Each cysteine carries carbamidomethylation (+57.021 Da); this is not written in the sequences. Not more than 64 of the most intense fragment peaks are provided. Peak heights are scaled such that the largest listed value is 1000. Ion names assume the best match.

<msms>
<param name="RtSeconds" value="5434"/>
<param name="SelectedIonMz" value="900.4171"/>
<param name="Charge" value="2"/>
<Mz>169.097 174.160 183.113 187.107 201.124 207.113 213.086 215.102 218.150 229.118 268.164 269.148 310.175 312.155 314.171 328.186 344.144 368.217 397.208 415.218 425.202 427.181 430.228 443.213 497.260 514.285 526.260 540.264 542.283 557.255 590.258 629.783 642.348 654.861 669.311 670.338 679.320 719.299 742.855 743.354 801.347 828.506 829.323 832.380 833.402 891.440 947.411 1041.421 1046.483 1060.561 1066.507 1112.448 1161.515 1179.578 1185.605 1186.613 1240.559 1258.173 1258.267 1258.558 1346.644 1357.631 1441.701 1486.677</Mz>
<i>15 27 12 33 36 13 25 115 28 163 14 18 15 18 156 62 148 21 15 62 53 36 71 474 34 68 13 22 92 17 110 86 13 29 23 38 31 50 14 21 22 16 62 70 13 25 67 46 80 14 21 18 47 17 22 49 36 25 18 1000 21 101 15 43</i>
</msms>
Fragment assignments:
y11	1258.558
b4	443.213
internal VE	229.118
b3	314.171
internal DVE	344.144
b2	215.102
y5	590.258
y12	1357.631
b5	542.283
y11^2	629.783
y9	1046.483
y4	430.228
y7	832.380
a5	514.285
y8	947.411
a4	415.218
internal VEV	328.186
b4-H2O	425.202
y6	719.299
y10	1161.515
y13	1486.677
internal PDVD	427.181
y11-H2O	1240.559
y2-NH3	201.124
a2	187.107
y12^2	679.320
y2	218.150
internal PD	213.086
internal PDVDLE	669.311
internal PDVDL	540.264
internal VPD	312.155
internal VEV-H2O	310.175
Peptide call: VDVEVPDVDLECPDAK
Confidence in the match: confident, 99%
PTMs: only the fixed ones
Chemical formula: C76H122N18O30S
Precursor mass error: -5.5 ppm
Cleavages seen: 12 of 15
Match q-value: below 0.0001
Taxon: Cricetulus griseus
Order not shown by the fragments: V1-D2, P13-D14, A15-K16

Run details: The sample was obtained from Cricetulus griseus. Recorded for this sample: strain: CHO-K1 (monoclonal antibody producing); material: cells; medium: SFM-II; treatment: 37 °C (no shift). Digestion protease: trypsin. Fragmentation: HCD; instrument: Orbitrap Eclipse.